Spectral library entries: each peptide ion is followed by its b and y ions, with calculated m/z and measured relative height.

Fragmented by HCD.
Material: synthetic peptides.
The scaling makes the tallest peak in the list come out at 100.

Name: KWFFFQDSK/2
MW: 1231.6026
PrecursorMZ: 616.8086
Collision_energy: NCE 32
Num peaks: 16
147.113 13 y1
234.145 59 y2
315.182 17 b2
349.172 19 y3
462.250 11 b3
477.230 17 y4
552.761 1 y8++
609.318 7 b4
624.299 36 y5
756.387 6 b5
771.367 45 y6
884.445 3 b6
918.436 100 y7
999.472 18 b7
1086.504 5 b8
1104.515 59 y8

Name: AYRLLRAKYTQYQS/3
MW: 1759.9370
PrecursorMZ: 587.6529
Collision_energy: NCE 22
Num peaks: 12
106.050 12 y1
234.108 36 y2
235.108 1 b2
387.243 1 b6++
397.172 11 y3
422.761 2 b7++
486.809 3 b8++
568.340 6 b9++
618.864 10 b10++
682.893 56 b11++
764.425 100 b12++
828.454 30 b13++

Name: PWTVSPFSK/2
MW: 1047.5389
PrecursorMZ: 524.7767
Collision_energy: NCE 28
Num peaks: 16
147.113 6 y1
234.145 9 y2
284.139 72 b2
381.213 1 y3
385.187 15 b3
476.250 6 y8++
478.266 18 y4
484.255 3 b4
565.298 20 y5
571.287 3 b5
664.366 19 y6
668.340 1 b6
765.414 100 y7
815.409 1 b7
902.441 1 b8
951.493 29 y8

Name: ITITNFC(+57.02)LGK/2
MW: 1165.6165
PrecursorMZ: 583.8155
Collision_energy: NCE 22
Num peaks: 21
147.113 3 y1
204.134 19 y2
215.139 93 b2
317.218 7 y3
328.223 4 b3
369.684 1 y6++
420.208 1 y7++
429.271 10 b4
476.750 48 y8++
477.249 32 y4
527.273 19 y9++
543.314 3 b5
624.317 15 y5
690.382 2 b6
738.360 30 y6
839.408 84 y7
850.413 2 b7
952.492 100 y8
963.497 2 b8
1020.518 1 b9
1053.540 32 y9